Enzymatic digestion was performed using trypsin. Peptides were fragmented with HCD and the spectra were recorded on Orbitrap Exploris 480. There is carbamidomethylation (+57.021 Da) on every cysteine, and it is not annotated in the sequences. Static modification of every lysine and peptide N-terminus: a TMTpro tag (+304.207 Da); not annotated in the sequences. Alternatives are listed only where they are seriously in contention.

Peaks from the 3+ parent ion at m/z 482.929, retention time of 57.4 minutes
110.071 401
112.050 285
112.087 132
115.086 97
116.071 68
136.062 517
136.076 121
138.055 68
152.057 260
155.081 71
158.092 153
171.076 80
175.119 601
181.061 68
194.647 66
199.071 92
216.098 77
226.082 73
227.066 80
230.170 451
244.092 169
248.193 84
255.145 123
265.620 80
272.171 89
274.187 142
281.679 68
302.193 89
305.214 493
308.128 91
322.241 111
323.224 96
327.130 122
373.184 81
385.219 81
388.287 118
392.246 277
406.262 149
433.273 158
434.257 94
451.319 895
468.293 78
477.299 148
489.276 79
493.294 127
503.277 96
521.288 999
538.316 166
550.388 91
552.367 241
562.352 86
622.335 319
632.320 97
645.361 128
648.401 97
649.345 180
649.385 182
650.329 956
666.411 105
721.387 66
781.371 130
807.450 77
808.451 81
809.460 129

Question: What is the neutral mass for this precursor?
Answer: 1445.765 Da, found by subtracting 1.00728 from the m/z and multiplying the difference by 3.

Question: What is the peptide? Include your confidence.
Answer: SEEMNTK, probability 99%

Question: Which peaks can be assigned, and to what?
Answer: 521.288: b2, 650.329: b3, 451.319: y1, 305.214: intact tag, 622.335: a3, 392.246: b1, 552.367: y2, 649.385: y3-NH3, 781.371: b4, 493.294: a2, 666.411: y3, 632.320: b3-H2O, 648.401: y3-H2O, 503.277: b2-H2O